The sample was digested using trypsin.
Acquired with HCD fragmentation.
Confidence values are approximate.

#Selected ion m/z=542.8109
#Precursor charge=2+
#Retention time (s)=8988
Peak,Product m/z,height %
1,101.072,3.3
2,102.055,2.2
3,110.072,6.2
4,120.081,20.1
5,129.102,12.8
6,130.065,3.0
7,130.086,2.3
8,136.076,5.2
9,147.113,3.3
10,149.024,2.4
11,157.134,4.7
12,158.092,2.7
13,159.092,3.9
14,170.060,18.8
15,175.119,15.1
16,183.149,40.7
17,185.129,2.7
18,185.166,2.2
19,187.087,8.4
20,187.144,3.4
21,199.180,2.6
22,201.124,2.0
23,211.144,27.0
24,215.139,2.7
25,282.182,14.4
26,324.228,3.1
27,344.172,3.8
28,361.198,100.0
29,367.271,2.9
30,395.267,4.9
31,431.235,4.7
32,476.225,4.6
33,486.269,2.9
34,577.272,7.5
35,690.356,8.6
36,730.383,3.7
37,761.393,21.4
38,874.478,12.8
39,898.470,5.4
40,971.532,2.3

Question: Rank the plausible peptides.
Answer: LPLALTN(deam)WR (confidence 0.99)

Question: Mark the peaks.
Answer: {"y1": 175.12, "y2": 361.20, "y3": 476.23, "y4": 577.27, "y5": 690.36, "y6": 761.39, "y7": 874.48, "y8": 971.53, "y8^2+": 486.27, "b2": 211.14, "b3": 324.23, "b4": 395.27, "y1-NH3": 158.09, "y2-NH3": 344.17, "a2": 183.15, "a4": 367.27, "internal LA-CO": 157.13, "internal LA": 185.13, "internal LT-CO": 187.14, "internal LT": 215.14, "internal PLA": 282.18, "imm W": 159.09}